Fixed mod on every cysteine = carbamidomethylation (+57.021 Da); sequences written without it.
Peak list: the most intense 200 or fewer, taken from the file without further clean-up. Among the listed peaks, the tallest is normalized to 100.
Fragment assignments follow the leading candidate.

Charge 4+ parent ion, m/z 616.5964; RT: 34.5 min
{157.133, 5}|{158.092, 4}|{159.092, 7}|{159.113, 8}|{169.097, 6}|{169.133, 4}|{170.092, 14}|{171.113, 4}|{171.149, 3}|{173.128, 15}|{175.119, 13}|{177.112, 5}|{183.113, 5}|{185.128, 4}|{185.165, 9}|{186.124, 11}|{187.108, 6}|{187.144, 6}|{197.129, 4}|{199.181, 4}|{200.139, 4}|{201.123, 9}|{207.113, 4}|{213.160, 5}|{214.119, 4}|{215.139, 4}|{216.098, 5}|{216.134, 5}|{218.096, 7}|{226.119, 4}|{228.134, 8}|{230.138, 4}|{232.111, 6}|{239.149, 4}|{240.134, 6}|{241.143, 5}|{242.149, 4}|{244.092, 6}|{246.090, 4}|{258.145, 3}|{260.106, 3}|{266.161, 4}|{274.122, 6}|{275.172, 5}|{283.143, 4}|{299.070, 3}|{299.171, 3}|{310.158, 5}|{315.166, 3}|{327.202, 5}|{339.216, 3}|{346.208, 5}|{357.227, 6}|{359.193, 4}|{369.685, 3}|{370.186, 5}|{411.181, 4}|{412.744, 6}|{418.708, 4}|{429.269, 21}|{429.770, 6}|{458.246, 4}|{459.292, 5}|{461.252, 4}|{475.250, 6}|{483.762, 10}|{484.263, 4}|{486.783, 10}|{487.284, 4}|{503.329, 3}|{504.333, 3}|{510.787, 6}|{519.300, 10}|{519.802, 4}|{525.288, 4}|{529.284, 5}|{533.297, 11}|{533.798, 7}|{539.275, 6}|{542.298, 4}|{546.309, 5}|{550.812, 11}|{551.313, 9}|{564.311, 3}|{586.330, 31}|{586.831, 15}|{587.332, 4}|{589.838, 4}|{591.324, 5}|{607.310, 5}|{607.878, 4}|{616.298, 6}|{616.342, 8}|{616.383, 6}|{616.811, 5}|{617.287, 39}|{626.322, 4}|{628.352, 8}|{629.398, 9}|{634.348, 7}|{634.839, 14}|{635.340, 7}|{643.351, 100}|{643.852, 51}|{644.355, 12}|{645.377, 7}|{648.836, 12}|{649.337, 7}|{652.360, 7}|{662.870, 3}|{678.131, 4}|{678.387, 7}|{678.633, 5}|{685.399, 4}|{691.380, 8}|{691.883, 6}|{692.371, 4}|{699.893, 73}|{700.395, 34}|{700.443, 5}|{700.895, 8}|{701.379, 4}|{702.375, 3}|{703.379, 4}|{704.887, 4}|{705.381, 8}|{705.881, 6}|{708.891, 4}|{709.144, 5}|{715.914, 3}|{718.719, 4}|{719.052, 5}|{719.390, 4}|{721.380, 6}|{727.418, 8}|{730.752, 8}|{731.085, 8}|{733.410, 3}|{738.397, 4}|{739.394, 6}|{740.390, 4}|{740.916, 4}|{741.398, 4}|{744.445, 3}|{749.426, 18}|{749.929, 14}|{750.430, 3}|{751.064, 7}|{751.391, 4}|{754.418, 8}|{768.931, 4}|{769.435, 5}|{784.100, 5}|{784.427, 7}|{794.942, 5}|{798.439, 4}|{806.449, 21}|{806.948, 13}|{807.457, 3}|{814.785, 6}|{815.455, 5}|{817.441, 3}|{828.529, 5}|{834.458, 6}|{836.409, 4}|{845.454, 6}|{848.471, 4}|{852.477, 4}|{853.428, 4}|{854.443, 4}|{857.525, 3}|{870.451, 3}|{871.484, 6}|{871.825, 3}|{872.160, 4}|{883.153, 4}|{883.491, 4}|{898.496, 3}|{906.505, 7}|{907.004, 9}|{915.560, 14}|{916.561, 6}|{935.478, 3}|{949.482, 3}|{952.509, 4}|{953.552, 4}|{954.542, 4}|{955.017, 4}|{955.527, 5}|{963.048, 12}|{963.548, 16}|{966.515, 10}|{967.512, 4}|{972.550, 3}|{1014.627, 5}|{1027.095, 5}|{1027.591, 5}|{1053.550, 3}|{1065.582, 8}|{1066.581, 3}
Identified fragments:
m/z 175.119: y1 +R
m/z 546.309: y5
m/z 645.377: y6 +V
m/z 744.445: y7 +V
m/z 857.525: y8 +I
m/z 429.269: y8^2
m/z 972.550: y9 +D
m/z 486.783: y9^2
m/z 550.812: y10^2 +Q
m/z 586.330: y11^2 +A
m/z 643.351: y12^2 +N
m/z 699.893: y13^2 +L
m/z 749.426: y14^2 +V
m/z 806.449: y15^2 +N
m/z 906.505: y17^2 +SI
m/z 963.048: y18^2 +I
m/z 1027.095: y19^2 +K
m/z 730.752: y20^3 +H
m/z 784.100: y21^3 +C
m/z 274.122: b2 +IC
m/z 411.181: b3 +H
m/z 539.275: b4 +K
m/z 652.360: b5 +I
m/z 739.394: b6 +S
m/z 852.477: b7 +I
m/z 966.515: b8 +N
m/z 483.762: b8^2
m/z 1065.582: b9 +V
m/z 533.297: b9^2
m/z 589.838: b10^2 +L
m/z 158.092: y1-NH3
m/z 458.246: y4-NH3
m/z 529.284: y5-NH3
m/z 628.352: y6-NH3
m/z 727.418: y7-NH3
m/z 954.542: y9-H2O
m/z 955.527: y9-NH3
m/z 542.298: y10-NH3^2
m/z 634.839: y12-NH3^2
m/z 691.380: y13-NH3^2
m/z 740.916: y14-NH3^2
m/z 634.348: b5-H2O
m/z 721.380: b6-H2O
m/z 834.458: b7-H2O
m/z 475.250: b8-NH3^2
m/z 171.113: int VA
m/z 173.128: int IS-CO
m/z 183.113: int IS-H2O
m/z 185.165: int VL-CO
m/z 186.124: int NV-CO
m/z 200.139: int IN-CO
m/z 201.123: int IS
m/z 213.160: int VL
m/z 214.119: int NV
m/z 216.098: int QD-CO
m/z 228.134: int IN
m/z 244.092: int QD
m/z 266.161: int HK
m/z 299.171: int LNA
m/z 315.166: int SIN
m/z 327.202: int INV
m/z 429.770: y8^2 M+1
m/z 484.263: b8^2 M+1
m/z 487.284: y9^2 M+1
m/z 533.798: b9^2 M+1
m/z 551.313: y10^2 M+1
m/z 586.831: y11^2 M+1
m/z 587.332: y11^2 M+2
m/z 635.340: y12-NH3^2 M+1
m/z 643.852: y12^2 M+1
m/z 644.355: y12^2 M+2
m/z 691.883: y13-NH3^2 M+1
m/z 700.395: y13^2 M+1
m/z 700.895: y13^2 M+2
m/z 731.085: y20^3 M+1
m/z 740.390: b6 M+1
m/z 749.929: y14^2 M+1
m/z 750.430: y14^2 M+2
m/z 806.948: y15^2 M+1
m/z 807.457: y15^2 M+2
m/z 907.004: y17^2 M+1
m/z 963.548: y18^2 M+1
m/z 967.512: b8 M+1
m/z 1027.591: y19^2 M+1
m/z 1066.581: b9 M+1
Peptide: ICHKISINVLNAQDIVVAGRSR
Estimated probability: 99%
Modified residues: only the fixed ones | Elemental formula: C105H183N35O31S | Precursor error: +1.0 ppm | Cleavages seen: 18 of 21 | Order not shown by the fragments: A18-S21

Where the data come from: The origin of the sample is Drosophila melanogaster. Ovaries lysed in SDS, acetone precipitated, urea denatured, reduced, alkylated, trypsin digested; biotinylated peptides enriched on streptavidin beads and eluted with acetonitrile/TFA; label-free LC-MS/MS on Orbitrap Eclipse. Sample details: material: ovary; genotype: transgenic Zucchini-TurboID; treatment: bait: Zucchini-TurboID; extract: streptavidin-enriched biotinylated peptides. The enzyme used for digestion was trypsin. Instrument used: Orbitrap Eclipse. Fragmentation used: HCD.